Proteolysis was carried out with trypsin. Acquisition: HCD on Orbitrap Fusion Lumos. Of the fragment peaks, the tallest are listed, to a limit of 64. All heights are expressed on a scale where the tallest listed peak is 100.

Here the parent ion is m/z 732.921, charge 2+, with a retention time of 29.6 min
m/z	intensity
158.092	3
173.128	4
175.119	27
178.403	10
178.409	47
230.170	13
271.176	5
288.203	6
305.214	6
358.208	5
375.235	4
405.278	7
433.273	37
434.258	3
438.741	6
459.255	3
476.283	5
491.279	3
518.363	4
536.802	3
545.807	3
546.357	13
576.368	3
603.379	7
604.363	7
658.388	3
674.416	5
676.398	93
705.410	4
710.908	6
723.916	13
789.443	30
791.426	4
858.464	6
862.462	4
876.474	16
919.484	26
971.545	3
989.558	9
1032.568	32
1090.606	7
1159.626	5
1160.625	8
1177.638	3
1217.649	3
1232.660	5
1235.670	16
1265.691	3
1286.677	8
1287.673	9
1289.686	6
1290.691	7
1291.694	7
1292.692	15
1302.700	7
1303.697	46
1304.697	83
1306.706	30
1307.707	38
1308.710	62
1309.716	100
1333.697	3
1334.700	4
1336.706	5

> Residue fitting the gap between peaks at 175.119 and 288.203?
The step is 113.084; leucine or isoleucine (L/I) has residue mass 113.084 and matches it.

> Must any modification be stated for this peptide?
Yes, the peptide bears a TMTpro tag on the N-terminus.

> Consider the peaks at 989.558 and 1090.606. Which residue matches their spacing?
Gap 101.048: threonine (T), residue mass 101.048.

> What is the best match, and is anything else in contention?
[TMTpro]-QLGADSLTSLR
Assignment confidence: high, 99%

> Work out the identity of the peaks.
- y6, 676.398
- b1, 433.273
- y10, 1032.568
- b5, 789.443
- y1, 175.119
- y9, 919.484
- b6, 876.474
- precursor-18^2+, 723.916
- b2, 546.357
- b7, 989.558
- a1, 405.278
- b8, 1090.606
- b3, 603.379
- intact tag, 305.214
- y2, 288.203
- b6-18, 858.464
- b4, 674.416
- b9-18, 1159.626
- y2-17, 271.176
- y3-17, 358.208
- y4, 476.283
- y7, 791.426
- y8, 862.462
- y3, 375.235
- a2, 518.363
- y1-17, 158.092
- b9, 1177.638
- y6-18, 658.388
- y4-17, 459.255
- b7-18, 971.545

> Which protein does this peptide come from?
Transcription factor BTF3 (BTF3, P20290), residues 153 to 163 (other genes whose proteins hold it: 1).